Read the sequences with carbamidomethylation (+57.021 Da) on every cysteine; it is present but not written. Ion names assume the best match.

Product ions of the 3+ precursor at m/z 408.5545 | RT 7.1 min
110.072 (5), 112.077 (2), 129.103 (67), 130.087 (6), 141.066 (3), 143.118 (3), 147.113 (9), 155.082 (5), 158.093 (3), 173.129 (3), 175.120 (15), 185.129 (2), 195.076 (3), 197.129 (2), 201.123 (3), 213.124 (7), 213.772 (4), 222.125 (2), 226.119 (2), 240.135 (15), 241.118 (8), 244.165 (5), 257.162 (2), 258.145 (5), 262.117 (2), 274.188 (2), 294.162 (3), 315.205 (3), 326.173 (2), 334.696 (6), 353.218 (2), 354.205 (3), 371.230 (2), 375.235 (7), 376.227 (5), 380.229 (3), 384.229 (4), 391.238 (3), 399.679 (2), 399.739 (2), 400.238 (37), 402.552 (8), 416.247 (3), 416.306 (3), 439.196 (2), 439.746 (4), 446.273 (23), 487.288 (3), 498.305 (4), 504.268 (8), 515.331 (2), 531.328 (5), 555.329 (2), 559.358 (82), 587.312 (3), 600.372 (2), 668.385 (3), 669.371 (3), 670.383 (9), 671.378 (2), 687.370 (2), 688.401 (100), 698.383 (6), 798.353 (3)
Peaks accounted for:
y(1) +R	175.120
y(3) +KL	416.306
y(4) +D	531.328
y(5) +H	668.385
y(5)^2	334.696
y(6)^2 +V	384.229
y(1)-NH3	158.093
y(4)-H2O^2	257.162
y(7)-H2O^2	439.746
y(8)-NH3^2	504.268
b(4)-H2O	439.196
prec-H2O^3	402.552
immonium H	110.072
Candidates:
1. QAQEVHDKLR | 0.75
Precursor neutral mass: 1222.642 Da

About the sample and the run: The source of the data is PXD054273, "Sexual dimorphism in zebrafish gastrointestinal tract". The sample was taken from Danio rerio. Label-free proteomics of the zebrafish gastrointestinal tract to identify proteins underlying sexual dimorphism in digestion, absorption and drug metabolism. GI tract homogenized in 1% SDS with sonication; proteins run ~2 cm into 12% SDS-PAGE, in-gel reduction, alkylation and trypsin digestion; peptides extracted with formic acid/acetonitrile; label-free LC-MS/MS on Q Exactive HF. The sample: material: gastrointestinal tract. The peptides result from digestion with trypsin. Precursors were fragmented using HCD; instrument: Q Exactive HF.